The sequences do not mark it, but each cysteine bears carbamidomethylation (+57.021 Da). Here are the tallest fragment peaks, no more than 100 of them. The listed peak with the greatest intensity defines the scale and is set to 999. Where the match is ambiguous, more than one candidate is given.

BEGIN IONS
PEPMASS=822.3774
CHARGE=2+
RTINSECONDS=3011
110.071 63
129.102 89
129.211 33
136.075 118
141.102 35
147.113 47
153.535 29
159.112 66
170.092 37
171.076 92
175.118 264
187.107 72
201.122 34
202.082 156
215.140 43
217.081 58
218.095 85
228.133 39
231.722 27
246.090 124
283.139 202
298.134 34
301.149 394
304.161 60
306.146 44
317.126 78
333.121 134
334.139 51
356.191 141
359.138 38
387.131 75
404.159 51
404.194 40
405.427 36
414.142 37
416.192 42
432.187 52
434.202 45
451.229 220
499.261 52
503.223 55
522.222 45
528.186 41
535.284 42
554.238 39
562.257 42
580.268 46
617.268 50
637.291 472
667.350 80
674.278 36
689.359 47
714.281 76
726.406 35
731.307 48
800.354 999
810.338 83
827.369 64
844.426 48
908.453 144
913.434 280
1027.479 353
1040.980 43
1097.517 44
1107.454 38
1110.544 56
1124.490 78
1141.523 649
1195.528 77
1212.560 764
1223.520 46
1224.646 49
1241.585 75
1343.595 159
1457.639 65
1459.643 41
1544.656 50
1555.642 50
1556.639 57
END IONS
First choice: VSNMANNIYGEFER (prob. 0.99)
PTMs: none; Formula: C70H106N20O24S; Mass error: -0.4 ppm; Bonds covered: 13 of 13; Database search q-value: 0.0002; Source protein: C-Jun-amino-terminal kinase-interacting protein 4-like (LOC116296064, A0A6P8I4P9)
Assigned peaks:
136.075,immonium Y
159.112,a2
175.118,y1
187.107,b2
202.082,int(SN)
218.095,int(NM-CO)
228.133,int(NI)
246.090,int(NM)
283.139,b3-H2O
301.149,b3
304.161,y2
317.126,int(NMA)
333.121,int(SNM)
334.139,int(GEF)
404.159,int(SNMA)
404.194,a4
432.187,b4
434.202,y3-NH3
451.229,y3
503.223,b5
562.257,y4-H2O
580.268,y4
617.268,b6
637.291,y5
714.281,b7-NH3
731.307,b7
800.354,y6
827.369,b8-NH3
913.434,y7
1027.479,y8
1124.490,y9-NH3
1141.523,y9
1195.528,y10-NH3
1212.560,y10
1343.595,y11
1457.639,y12
1544.656,y13

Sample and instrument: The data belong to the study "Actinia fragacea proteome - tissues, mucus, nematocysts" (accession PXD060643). This sample is of Actinia fragacea origin. Sample conditions: extract: SDT buffer protein extract, trypsin digest. The digestion used trypsin. Measurements were performed with Q Exactive HF as the instrument.